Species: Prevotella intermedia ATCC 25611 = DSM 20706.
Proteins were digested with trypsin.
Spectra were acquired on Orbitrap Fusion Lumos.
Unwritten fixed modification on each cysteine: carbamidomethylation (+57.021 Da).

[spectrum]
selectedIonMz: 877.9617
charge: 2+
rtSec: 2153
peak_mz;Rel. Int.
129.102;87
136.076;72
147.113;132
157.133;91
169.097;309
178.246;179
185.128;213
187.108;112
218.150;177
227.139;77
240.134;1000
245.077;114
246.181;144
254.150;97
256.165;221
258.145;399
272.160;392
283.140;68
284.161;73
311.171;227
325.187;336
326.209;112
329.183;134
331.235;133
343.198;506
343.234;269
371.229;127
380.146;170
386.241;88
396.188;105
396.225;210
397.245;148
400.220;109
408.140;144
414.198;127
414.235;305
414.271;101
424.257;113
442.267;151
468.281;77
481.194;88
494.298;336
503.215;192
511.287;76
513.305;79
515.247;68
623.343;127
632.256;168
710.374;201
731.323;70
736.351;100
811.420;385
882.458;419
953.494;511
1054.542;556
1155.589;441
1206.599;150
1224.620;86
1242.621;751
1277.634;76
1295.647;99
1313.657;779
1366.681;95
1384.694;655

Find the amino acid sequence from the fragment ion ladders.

The precursor ion (m/z 877.9617, charge 2+) has a neutral mass of 1753.909 Da.

From the C-terminus, the y series, with water plus one proton (19.018) as its origin:
y1 147.113: +128.095 = K
y2 218.150: +71.037 = A
y3 331.235: +113.085 = L/I
y4 494.298: +163.063 = Y
y5 623.343: +129.045 = E
y6 710.374: +87.031 = S
y7 811.420: +101.046 = T
y8 882.458: +71.038 = A
y9 953.494: +71.036 = A
y10 1054.542: +101.048 = T
y11 1155.589: +101.047 = T
y12 1242.621: +87.032 = S
y13 1313.657: +71.036 = A
y14 1384.694: +71.037 = A
The whole peptide (MH+) lies 370.22 above the last y ion, matching a gap, not read here

In the b series, reading runs from the N-terminus and begins at a proton (1.007):
b2 187.108: +186.101 = a gap that could be S + V
b3 258.145: +71.037 = A
b4 371.229: +113.084 = L/I
b5 442.267: +71.038 = A
b6 513.305: +71.038 = A

Sequence with mass gaps: [186.101]ALAASTTAATSEYLAK. Each L may be isoleucine.

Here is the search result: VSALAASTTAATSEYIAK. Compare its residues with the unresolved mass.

186.101: VS, 186.100 by calculation
Total: 1753.910 Da calculated, 1753.909 Da from the precursor.

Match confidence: 0.99
Fragment annotation: 129.102 = y(1)-H2O, 136.076 = imm Y, 147.113 = y(1), 157.133 = AL-CO internal, 169.097 = b(2)-H2O, 185.128 = AL internal, 187.108 = b(2), 218.150 = y(2), 240.134 = b(3)-H2O, 254.150 = SAL-H2O internal, 256.165 = ALA internal, 258.145 = b(3), 272.160 = SAL internal, 331.235 = y(3), 343.198 = SALA internal, 343.234 = a(4), 371.229 = b(4), 380.146 = SEY internal, 414.271 = a(5), 424.257 = b(5)-H2O, 442.267 = b(5), 481.194 = TSEY internal, 494.298 = y(4), 513.305 = b(6), 623.343 = y(5), 710.374 = y(6), 811.420 = y(7), 882.458 = y(8), 953.494 = y(9), 1054.542 = y(10), 1155.589 = y(11), 1224.620 = y(12)-H2O, 1242.621 = y(12), 1295.647 = y(13)-H2O, 1313.657 = y(13), 1366.681 = y(14)-H2O, 1384.694 = y(14)